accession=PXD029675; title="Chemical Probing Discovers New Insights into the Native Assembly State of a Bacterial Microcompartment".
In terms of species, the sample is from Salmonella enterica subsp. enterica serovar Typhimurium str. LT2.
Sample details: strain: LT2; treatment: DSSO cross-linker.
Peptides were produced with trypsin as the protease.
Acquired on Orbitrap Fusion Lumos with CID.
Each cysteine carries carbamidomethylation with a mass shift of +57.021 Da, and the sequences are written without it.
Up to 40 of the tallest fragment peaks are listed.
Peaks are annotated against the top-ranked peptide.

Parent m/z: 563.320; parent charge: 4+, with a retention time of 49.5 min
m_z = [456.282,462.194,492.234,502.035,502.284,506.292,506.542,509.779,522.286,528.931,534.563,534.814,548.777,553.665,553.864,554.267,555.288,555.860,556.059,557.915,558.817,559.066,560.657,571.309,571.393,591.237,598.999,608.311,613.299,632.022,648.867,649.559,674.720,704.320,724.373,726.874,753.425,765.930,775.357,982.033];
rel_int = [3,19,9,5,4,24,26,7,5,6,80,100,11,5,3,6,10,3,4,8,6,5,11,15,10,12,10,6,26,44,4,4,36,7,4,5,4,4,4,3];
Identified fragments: 456.282 is b4; 506.292 is y18⁴⁺; 506.542 is y18⁴⁺ iso1; 522.286 is b14³⁺; 534.563 is y19⁴⁺; 534.814 is y19⁴⁺ iso1; 558.817 is precursor-H2O⁴⁺; 559.066 is precursor-NH3⁴⁺; 560.657 is y15³⁺; 571.309 is b5; 571.393 is y5; 598.999 is y16³⁺; 632.022 is y17³⁺; 648.867 is y11²⁺; 674.720 is y18³⁺; 982.033 is b18²⁺
Best hit: DLKVDGGLRPVREEDVIAIR [90%]
Theoretical neutral mass: 2249.2492 Da | Intensity explained: 68% | Bond coverage: 9 of 19 | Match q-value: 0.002 | Observed mass: 2249.251 Da
Another precursor seems to contribute: VSHGDMVSVAIEGDDR [z=3] - 462.194 is y4; 591.237 is y5; 704.320 is y6; 775.357 is y7